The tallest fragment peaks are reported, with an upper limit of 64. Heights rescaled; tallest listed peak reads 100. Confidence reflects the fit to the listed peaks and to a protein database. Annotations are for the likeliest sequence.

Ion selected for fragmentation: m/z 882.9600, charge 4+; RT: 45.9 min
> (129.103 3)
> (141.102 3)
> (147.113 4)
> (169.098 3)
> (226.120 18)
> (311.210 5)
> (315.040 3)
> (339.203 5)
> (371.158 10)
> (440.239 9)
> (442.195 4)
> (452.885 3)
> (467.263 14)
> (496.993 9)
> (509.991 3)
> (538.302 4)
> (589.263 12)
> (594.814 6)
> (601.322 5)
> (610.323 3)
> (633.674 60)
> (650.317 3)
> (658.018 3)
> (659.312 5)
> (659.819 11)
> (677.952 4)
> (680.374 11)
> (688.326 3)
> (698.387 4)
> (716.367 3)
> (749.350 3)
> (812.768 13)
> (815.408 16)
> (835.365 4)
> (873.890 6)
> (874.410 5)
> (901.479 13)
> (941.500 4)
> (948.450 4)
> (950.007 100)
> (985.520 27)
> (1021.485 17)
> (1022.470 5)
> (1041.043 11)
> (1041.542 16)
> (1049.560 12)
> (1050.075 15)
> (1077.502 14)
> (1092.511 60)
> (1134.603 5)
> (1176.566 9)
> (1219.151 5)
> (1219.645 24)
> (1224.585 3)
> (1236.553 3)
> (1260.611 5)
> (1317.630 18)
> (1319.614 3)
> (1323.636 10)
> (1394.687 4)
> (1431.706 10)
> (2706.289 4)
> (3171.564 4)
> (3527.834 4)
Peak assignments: 440.24 [y3 +QHR] | 815.41 [y6 +FID] | 1219.65 [y10] | 610.32 [y10(2+)] | 901.48 [y16(2+)] | 601.32 [y16(3+)] | 950.01 [y17(2+) +P] | 633.67 [y17(3+)] | 985.52 [y18(2+) +A] | 1049.56 [y19(2+) +Q] | 1134.60 [y21(2+) +GI] | 812.77 [y23(3+) +PA] | 659.82 [b15(2+)] | 1431.71 [b16 +I] | 716.37 [b16(2+)] | 941.50 [y17-NH3(2+)] | 1041.04 [y19-NH3(2+)] | 467.26 [b5-H2O] | 141.10 [internal AP-CO] | 169.10 [internal AP] | 226.12 [internal PQ] | 339.20 [internal PAGI] | 538.30 [internal PAGIQA] | 1041.54 [y19-NH3(2+)+i]
Assignment: LQAATHQGSGAAPAGIQAPPQSAAKPGLHFIDQHR
ID confidence: strong, 90%
Molecular formula: C154H242N50O46 | Error: -0.7 ppm | Intensity explained: 57% | Bond coverage: 10 of 34 | Protein: Apoptosis-associated speck-like protein containing a CARD (PYCARD, Q9ULZ3) | Residues the ladder does not order: L1-A12, P13-A14, P20-K25, P26-H29, F30-D32, Q33-R35

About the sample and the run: Source organism: Homo sapiens. For these spectra the fragmentation method was HCD.